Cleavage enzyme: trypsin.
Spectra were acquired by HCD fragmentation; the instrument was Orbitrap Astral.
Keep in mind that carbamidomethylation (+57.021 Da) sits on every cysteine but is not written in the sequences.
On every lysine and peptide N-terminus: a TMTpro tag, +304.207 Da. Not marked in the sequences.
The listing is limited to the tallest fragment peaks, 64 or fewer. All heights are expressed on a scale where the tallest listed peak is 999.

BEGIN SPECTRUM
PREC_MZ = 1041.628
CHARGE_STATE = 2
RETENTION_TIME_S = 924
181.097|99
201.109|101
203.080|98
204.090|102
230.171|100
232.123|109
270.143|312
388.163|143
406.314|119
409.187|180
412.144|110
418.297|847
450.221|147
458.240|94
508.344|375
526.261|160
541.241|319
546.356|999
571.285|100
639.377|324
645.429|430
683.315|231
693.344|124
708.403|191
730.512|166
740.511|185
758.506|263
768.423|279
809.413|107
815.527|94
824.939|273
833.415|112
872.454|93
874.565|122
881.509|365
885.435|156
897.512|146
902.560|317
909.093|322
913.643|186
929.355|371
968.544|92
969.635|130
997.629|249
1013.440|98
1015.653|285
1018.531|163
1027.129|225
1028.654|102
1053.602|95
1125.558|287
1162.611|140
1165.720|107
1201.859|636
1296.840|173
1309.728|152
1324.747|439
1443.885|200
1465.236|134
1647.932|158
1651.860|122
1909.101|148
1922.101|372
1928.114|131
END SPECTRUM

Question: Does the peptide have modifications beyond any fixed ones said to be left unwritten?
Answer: No, none to report.

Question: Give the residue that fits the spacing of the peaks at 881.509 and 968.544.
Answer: The residue matching the gap of 87.035 is serine (S), residue mass 87.032.

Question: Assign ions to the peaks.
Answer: 508.344 = y2 +GK; 639.377 = y3 +M; 768.423 = y4 +E; 881.509 = y5 +L; 968.544 = y6 +S; 1324.747 = y10; 418.297 = b1 +I; 546.356 = b2 +Q; 645.429 = b3 +V; 758.506 = b4 +L; 815.527 = b5 +G; 902.560 = b6 +S; 1015.653 = b7 +L; 1443.885 = b11; 1647.932 = y13-NH3; 740.511 = b4-H2O; 997.629 = b7-H2O; 1296.840 = b10-H2O; 730.512 = a4; 874.565 = a6

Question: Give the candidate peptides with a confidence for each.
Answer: IQVLGSLVSLEMGK
Confidence: 0.99

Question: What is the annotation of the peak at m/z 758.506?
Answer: Peak at m/z 758.506, assigned b4: the first 4 residues (IQVL), charge 1+.

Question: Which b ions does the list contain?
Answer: b1, b2, b3, b4, b5, b6, b7 and b11.

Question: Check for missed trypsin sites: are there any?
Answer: None present.